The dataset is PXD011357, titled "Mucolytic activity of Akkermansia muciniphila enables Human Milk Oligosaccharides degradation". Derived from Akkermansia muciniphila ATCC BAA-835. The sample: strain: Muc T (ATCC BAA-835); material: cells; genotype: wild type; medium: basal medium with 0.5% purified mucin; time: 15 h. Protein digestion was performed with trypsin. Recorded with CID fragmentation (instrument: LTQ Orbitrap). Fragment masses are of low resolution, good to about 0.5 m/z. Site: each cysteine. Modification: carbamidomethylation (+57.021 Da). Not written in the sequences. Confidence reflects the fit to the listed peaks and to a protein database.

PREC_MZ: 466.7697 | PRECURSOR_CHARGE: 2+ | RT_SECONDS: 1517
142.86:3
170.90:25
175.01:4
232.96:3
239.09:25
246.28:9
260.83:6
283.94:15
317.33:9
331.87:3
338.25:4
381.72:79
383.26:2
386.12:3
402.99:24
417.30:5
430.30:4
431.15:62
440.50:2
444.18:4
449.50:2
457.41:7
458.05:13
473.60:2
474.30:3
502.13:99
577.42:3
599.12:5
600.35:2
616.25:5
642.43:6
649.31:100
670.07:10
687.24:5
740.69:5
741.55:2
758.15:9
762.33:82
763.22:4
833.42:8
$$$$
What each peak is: y1 175.01; y2 246.28; y3 317.33; y4 431.15; y5 502.13; y6 649.31; y7 762.33; y7(2+) 381.72; y8 833.42; y8(2+) 417.30; b2 170.90; b3 283.94; b6 616.25; b7 687.24; b8 758.15; b6-NH3 599.12; b7-NH3 670.07; a5 474.30; y7 13C 763.22
Candidates:
- VALFANAAR | 0.99
PTMs: none; Molecular formula: C42H69N13O11; Theoretical neutral mass: 931.5240 Da; Error: +1.0 ppm; Bonds covered: 8 of 8; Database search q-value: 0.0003; Protein's organism: Akkermansia muciniphila; Residues whose order the peaks leave open: none